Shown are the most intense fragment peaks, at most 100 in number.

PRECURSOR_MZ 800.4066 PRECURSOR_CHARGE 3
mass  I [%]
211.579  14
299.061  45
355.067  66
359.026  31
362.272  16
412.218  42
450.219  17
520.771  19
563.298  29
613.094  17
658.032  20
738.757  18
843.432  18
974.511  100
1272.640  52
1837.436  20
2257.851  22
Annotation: 450.219 -> y4+, 563.298 -> y5+ +L, 974.511 -> y9+, 1272.640 -> y12+ +PSN, 412.218 -> int(PNTV)
Proposed peptides:
1) TPSVVQQTQASPSNPNTVLSDTK 0.60
Precursor neutral mass: 2398.198 Da

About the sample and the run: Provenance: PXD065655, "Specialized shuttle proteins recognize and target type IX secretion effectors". Derived from Flavobacterium johnsoniae. The proteins were cleaved with trypsin. Instrument = Q Exactive Plus. Fragment m/z values are singly charged equivalents where a charge could be assigned, and as recorded otherwise.